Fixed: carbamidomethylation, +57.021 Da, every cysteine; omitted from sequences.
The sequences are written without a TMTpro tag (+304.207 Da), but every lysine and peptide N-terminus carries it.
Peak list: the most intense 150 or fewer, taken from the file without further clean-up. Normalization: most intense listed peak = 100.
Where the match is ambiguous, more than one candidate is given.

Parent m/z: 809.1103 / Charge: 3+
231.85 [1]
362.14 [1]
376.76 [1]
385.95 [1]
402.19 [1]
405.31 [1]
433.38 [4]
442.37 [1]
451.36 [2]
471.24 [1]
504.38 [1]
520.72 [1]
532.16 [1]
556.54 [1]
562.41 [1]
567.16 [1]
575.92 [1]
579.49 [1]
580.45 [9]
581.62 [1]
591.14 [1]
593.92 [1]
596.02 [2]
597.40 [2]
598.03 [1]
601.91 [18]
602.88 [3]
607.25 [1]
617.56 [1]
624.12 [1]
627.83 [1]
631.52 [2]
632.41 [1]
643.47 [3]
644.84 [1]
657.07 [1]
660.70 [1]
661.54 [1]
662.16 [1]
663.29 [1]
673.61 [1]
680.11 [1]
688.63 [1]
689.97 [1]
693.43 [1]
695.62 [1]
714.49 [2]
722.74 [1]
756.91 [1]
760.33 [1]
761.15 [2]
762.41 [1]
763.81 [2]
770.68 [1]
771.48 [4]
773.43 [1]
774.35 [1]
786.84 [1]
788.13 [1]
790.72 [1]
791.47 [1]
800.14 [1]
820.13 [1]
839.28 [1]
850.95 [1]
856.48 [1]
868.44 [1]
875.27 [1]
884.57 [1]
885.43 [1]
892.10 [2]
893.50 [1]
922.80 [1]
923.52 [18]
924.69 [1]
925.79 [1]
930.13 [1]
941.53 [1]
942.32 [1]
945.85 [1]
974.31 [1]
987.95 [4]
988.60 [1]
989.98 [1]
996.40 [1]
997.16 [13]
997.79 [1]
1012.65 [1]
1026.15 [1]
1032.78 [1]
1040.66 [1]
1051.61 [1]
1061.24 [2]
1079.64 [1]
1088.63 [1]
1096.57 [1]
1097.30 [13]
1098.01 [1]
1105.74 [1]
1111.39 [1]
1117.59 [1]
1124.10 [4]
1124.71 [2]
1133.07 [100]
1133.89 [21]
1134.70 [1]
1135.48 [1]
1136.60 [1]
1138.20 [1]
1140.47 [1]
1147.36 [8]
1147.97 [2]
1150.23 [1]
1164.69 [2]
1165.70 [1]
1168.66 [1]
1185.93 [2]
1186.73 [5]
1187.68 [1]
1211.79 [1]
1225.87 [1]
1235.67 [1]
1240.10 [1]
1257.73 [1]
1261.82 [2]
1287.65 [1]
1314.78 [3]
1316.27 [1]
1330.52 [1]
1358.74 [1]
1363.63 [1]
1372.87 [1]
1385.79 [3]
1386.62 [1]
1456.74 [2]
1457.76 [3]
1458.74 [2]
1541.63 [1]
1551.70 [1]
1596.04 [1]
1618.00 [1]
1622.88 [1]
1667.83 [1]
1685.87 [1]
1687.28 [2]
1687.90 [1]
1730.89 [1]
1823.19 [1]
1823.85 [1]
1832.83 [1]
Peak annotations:
- 580.45: y2
- 1186.73: y8
- 1314.78: y10
- 1385.79: y11
- 892.10: y16^2+
- 997.16: y18^2+
- 643.47: b4
- 923.52: b18^2+
- 581.62: y2 13C
- 1187.68: y8 13C
- 1386.62: y11 13C
Top candidate: GAPIAGIGVAGAPSGDLDEK with a sodium ion in place of a proton (+21.982 Da) (unlocalised) (confidence 90%)
Neutral mass: 2424.309 Da

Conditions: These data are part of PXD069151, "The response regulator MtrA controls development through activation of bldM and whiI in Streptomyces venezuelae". In terms of species, the sample is from Streptomyces venezuelae. Recorded for this sample: strain: NRRL B-65442; material: mycelium from agar colonies; time: 5 days; mixed channels: wild type and mtrA deletion, each on MYM agar and R2YE agar; genome: NZ_CP018074.1. The protease used was trypsin. Fragmentation by CID; spectra measured on Orbitrap Eclipse. Fragment tolerance: 0.5 m/z.